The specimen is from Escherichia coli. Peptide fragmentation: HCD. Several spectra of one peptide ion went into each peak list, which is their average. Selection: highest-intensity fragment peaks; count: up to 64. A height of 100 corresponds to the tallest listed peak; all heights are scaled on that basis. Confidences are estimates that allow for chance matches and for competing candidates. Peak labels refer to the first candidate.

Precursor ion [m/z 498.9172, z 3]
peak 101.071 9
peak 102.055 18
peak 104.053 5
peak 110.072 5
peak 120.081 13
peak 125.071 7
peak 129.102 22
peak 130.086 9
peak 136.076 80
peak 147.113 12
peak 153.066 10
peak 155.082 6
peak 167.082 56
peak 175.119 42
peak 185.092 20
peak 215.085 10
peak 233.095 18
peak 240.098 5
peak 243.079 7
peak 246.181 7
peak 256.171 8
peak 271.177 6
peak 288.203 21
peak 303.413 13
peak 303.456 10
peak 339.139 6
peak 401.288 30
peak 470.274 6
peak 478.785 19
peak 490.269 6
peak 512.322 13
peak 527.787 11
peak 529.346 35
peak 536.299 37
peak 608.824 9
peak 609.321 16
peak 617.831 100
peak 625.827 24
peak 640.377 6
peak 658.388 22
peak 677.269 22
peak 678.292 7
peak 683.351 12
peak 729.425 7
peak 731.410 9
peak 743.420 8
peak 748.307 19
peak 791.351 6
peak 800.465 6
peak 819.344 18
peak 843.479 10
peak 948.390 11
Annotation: [(175.119, "y1"), (288.203, "y2"), (401.288, "y3"), (529.346, "y4"), (658.388, "y5"), (729.425, "y6"), (800.465, "y7"), (478.785, "y8++"), (536.299, "y9++"), (617.831, "y10++"), (683.351, "y11++"), (271.177, "y2-NH3"), (512.322, "y4-NH3"), (640.377, "y5-H2O"), (470.274, "y8-NH3++"), (527.787, "y9-NH3++"), (608.824, "y10-H2O++"), (609.321, "y10-NH3++"), (243.079, "b2-H2O"), (677.269, "b5-H2O"), (339.139, "b5-H2O++"), (748.307, "b6-H2O"), (819.344, "b7-H2O"), (948.390, "b8-H2O"), (102.055, "a1"), (233.095, "a2"), (101.071, "immonium Q"), (104.053, "immonium M"), (136.076, "immonium Y")]
Top hit: EMYDRAAEQLIR [very high, 99%]
Formula: C63H103N19O21S
Explained intensity: 68%
Bond coverage: 11 of 11
Order not fixed by the main ion series: none